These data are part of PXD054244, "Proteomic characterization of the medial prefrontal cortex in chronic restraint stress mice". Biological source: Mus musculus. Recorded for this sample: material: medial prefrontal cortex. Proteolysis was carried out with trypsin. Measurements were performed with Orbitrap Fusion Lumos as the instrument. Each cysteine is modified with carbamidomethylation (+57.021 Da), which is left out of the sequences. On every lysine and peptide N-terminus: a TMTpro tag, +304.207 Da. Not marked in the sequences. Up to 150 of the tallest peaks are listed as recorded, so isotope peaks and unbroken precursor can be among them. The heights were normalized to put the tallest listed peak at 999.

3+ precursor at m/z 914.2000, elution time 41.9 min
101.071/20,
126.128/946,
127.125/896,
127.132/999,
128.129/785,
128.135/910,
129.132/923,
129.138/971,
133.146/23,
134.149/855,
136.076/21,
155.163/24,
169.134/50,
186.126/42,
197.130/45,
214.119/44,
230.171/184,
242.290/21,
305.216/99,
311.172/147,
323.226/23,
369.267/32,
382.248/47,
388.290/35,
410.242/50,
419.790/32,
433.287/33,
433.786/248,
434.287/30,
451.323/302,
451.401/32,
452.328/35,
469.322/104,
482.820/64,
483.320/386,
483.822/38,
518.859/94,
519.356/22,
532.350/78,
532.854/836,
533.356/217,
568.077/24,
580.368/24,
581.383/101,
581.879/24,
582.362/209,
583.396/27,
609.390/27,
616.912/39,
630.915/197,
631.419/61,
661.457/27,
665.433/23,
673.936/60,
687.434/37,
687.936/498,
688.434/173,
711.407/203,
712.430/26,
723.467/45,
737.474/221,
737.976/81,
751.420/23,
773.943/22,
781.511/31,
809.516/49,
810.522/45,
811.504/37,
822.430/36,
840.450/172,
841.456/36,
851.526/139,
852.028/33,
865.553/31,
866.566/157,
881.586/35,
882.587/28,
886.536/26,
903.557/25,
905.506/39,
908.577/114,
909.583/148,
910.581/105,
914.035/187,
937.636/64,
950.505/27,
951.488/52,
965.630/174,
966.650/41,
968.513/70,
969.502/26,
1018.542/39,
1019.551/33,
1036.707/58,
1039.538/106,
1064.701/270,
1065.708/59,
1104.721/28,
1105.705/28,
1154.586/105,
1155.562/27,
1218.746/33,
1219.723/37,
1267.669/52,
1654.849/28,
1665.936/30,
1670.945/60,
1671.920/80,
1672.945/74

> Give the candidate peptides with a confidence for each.
KEVVPVNVLDAQEEMK (0.99)

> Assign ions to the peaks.
ion	m/z
imm(Q)	101.071
tag reporter	126.128
tag reporter	127.125
tag reporter	127.132
tag reporter	128.129
tag reporter	128.135
tag reporter	129.132
tag reporter	129.138
tag reporter	133.146
tag reporter	134.149
int VP-CO	169.134
int VN-CO	186.126
int VP	197.130
int VN	214.119
cleaved tag	305.216
int PVN	311.172
b1++	369.267
int VPVN	410.242
b2++	433.786
b2++ iso1	434.287
y1	451.323
y1 iso1	452.328
b3++	483.320
b3++ iso1	483.822
b4++	532.854
b4++ iso1	533.356
b5++	581.383
b5++ iso1	581.879
y2	582.362
b6++	630.915
b6++ iso1	631.419
b7++	687.936
b7++ iso1	688.434
y3	711.407
b8++	737.474
b8++ iso1	737.976
y4-H2O	822.430
y4	840.450
y4 iso1	841.456
b10++	851.526
b10++ iso1	852.028
b2	866.566
a3	937.636
y5-H2O	950.505
y5-NH3	951.488
b3	965.630
y5	968.513
a4	1036.707
y6	1039.538
b4	1064.701
b4 iso1	1065.708
y7	1154.586
y8	1267.669

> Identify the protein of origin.
Bifunctional glutamate/proline--tRNA ligase (Eprs1, Q8CGC7), residues 513 to 528.